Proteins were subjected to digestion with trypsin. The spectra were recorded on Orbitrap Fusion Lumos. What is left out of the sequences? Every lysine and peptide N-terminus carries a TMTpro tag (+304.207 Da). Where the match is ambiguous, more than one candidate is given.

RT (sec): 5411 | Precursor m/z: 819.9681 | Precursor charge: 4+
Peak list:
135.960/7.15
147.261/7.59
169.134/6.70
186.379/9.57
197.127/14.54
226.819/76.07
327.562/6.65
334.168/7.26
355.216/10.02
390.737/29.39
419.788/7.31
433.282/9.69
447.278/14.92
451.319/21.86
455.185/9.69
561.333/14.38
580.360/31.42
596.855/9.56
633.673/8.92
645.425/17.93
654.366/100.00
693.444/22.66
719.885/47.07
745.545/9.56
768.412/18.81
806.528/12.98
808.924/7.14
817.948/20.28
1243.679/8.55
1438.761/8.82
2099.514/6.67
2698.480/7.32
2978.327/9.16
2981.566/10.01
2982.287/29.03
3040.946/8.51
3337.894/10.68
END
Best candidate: HGPLALIDADMPVIVVAPNNELLEK (prob. 99%)
Theoretical neutral mass: 3275.8449 Da | Mass error: -0.5 ppm | Explained intensity: 61% | Bond coverage: 13 of 24 | Observed mass: 3275.843 Da | Stretches of unproven order: H1-L4, I7-D8, I14-E21
Fragment annotation: 451.319 [y1], 580.360 [y2], 693.444 [y3], 806.528 [y4], 355.216 [b4²⁺], 390.737 [b5²⁺], 447.278 [b6²⁺], 561.333 [b8²⁺], 596.855 [b9²⁺], 654.366 [b10²⁺], 1438.761 [b11], 719.885 [b11²⁺], 768.412 [b12²⁺], 817.948 [b13²⁺], 1243.679 [y8-NH3], 169.134 [internal-PV-CO], 197.127 [internal-PV], 455.185 [internal-PNNE]